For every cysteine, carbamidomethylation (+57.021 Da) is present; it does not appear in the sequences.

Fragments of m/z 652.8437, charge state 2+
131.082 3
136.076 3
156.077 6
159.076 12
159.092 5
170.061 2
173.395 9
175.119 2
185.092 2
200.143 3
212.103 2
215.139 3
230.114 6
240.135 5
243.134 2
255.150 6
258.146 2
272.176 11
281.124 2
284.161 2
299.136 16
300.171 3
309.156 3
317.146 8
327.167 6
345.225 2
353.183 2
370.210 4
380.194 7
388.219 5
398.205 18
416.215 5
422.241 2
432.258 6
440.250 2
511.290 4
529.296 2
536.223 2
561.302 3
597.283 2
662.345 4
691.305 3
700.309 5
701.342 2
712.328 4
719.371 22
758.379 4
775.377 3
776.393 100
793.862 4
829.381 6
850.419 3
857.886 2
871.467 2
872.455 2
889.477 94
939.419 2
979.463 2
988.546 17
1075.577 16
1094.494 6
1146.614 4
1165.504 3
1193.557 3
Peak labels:
| m/z | ion |
|---|---|
| 175.12 | y1 |
| 345.23 | y3 |
| 432.26 | y4 |
| 561.30 | y5 |
| 662.35 | y6 |
| 719.37 | y7 |
| 776.39 | y8 |
| 889.48 | y9 |
| 988.55 | y10 |
| 1075.58 | y11 |
| 1146.61 | y12 |
| 159.08 | b2 |
| 230.11 | b3 |
| 317.15 | b4 |
| 416.22 | b5 |
| 529.30 | b6 |
| 758.38 | y8-H2O |
| 871.47 | y9-H2O |
| 872.46 | y9-NH3 |
| 212.10 | b3-H2O |
| 299.14 | b4-H2O |
| 398.21 | b5-H2O |
| 511.29 | b6-H2O |
| 131.08 | a2 |
| 388.22 | a5 |
| 240.14 | int. ASV-H2O |
| 258.15 | int. ASV |
First choice: SAASVLGGTESGLR (prob. 99%)
PTMs: none
Elemental formula: C53H93N17O21
Calculated mass: 1303.6732 Da
Error: -0.3 ppm
Share of listed intensity explained: 73%
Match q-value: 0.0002
Organism: Ferrimicrobium acidiphilum
Precursor neutral mass: 1303.673 Da
Residues whose order the peaks leave open: S1-A2, G12-L13

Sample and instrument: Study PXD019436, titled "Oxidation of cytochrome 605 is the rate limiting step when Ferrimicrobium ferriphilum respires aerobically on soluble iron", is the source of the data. Sample origin: Ferrimicrobium acidiphilum DSM 19497. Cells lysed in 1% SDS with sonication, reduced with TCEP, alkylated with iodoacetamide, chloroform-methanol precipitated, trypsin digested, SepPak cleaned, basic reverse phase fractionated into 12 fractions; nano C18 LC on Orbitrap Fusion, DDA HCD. Protease for the digest: trypsin. These are HCD spectra acquired on Orbitrap Fusion.